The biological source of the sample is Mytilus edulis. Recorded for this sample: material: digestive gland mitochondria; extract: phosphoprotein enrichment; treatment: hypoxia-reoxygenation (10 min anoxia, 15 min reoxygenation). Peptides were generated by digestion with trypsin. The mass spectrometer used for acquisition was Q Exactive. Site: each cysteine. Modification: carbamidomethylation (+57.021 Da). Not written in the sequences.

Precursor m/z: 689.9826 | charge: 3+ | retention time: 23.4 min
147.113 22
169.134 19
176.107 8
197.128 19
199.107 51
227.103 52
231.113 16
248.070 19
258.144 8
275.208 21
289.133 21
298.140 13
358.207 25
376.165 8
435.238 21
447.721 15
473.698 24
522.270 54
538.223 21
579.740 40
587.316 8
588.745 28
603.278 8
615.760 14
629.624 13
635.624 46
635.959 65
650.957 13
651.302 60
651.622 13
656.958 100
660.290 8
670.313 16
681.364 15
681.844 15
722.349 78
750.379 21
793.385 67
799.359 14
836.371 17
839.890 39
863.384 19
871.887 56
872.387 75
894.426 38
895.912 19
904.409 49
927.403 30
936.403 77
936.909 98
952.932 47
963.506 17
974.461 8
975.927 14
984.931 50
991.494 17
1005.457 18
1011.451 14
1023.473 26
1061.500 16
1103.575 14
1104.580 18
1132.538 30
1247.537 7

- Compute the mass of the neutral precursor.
  2066.926 Da; that is (m/z − 1.00728) times 3.

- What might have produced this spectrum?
  VPEATRDEM[Oxidation]ETAAESCKK [0.99]

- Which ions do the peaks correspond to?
  656.96  y17+++
936.91  y16++ isotope
722.35  y6
936.40  y16++
872.39  y15++ isotope
793.39  y7
871.89  y15++
522.27  y4
984.93  y17++
904.41  y16-CH4SO++
952.93  y17-CH4SO++
839.89  y15-CH4SO++
894.43  y8
927.40  y16-H2O++
1023.47  y9
147.11  y1
275.21  y2
435.24  y3
169.13  a2
197.13  b2
863.38  y15-NH3++
1005.46  y9-H2O
836.37  y14++
670.31  int PEATRD
447.72  y8++
975.93  y17-H2O++
298.14  int PEA
376.17  int SCK